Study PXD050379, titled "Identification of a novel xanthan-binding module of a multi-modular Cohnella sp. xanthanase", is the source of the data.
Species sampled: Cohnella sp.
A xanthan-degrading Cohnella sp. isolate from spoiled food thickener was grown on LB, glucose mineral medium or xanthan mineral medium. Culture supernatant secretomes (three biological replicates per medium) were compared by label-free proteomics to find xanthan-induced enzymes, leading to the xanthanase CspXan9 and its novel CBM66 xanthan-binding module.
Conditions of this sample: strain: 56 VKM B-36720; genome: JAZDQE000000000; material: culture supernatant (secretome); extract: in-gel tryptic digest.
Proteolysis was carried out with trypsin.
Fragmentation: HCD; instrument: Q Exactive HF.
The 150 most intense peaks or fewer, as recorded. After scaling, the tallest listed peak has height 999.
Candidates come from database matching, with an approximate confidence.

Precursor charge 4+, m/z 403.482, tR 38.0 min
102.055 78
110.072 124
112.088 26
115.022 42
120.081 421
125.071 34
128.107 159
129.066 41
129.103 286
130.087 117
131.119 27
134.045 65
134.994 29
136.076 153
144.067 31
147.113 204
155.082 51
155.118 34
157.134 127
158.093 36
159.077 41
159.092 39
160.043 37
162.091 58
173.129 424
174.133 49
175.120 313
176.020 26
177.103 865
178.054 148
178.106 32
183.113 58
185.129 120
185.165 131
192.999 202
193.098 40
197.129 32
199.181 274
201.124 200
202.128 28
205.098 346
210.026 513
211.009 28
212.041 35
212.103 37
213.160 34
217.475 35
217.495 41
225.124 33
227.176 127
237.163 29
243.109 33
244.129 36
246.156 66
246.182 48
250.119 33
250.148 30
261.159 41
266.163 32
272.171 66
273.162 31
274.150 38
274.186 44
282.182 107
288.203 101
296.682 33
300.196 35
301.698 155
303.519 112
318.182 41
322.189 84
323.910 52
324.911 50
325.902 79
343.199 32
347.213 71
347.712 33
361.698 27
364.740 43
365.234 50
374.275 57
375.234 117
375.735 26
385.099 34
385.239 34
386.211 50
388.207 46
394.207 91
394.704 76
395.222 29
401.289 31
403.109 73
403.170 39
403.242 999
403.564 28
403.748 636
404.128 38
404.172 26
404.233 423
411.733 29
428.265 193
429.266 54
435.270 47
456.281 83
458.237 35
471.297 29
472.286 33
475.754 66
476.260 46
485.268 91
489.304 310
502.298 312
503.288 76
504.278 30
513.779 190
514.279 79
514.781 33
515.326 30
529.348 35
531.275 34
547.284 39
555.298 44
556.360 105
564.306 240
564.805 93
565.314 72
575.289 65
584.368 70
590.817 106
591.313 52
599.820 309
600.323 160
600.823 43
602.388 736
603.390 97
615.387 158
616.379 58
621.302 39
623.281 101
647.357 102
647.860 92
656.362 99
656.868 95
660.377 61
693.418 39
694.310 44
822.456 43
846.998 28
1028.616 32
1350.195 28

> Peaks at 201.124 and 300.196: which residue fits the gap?
The gap amounts to 99.072; the matching residue is valine (V) at residue mass 99.068.

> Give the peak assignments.
102.055 = E immonium, 110.072 = H immonium, 112.088 = R-NH3 immonium, 120.081 = F immonium, 158.093 = y1-NH3, 173.129 = a2, 174.133 = a2 isotope, 175.120 = y1, 183.113 = b2-H2O, 201.124 = b2, 202.128 = b2 isotope, 274.186 = y2, 282.182 = b3-H2O, 300.196 = b3, 343.199 = IATG internal, 347.213 = y6^2, 347.712 = y6^2 isotope, 395.222 = b11^3, 411.733 = y7^2, 428.265 = y4, 429.266 = y4 isotope, 485.268 = y8^2, 513.779 = y9^2, 514.279 = y9^2 isotope, 514.781 = y9^2 2nd isotope, 555.298 = y10-H2O^2, 556.360 = y5, 564.306 = y10^2, 564.805 = y10^2 isotope, 590.817 = y11-H2O^2, 591.313 = y11-H2O^2 isotope, 599.820 = y11^2, 600.323 = y11^2 isotope, 600.823 = y11^2 2nd isotope, 647.357 = y12-H2O^2, 647.860 = y12-H2O^2 isotope, 656.362 = y12^2, 656.868 = y12^2 isotope, 693.418 = y6, 822.456 = y7

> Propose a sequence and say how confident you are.
  VTVIATGFEHKGPVR [99%]